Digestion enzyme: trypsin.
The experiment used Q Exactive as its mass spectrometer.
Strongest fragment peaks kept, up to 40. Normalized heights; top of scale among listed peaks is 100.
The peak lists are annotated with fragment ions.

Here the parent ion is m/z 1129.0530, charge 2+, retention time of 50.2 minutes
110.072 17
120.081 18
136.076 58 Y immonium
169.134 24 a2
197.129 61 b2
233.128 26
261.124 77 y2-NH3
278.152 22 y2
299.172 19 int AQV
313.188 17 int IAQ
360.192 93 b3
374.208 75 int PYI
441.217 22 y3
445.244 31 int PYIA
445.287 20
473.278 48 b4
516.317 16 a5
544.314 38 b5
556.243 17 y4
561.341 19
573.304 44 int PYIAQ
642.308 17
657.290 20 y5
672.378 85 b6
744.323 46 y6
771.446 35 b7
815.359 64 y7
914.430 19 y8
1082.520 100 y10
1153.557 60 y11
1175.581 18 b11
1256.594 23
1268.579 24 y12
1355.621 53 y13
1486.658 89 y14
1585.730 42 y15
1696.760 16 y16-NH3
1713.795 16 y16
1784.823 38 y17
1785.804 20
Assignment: VPYIAQVMSDAPAVASTDYMK
Confidence: very strong, 99%
Competing matches: nothing close
Mods: none
Molecular formula: C100H157N23O32S2
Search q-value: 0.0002
Precursor neutral mass: 2256.091 Da
Order taken from the database: V1-P2, P12-A13, M20-K21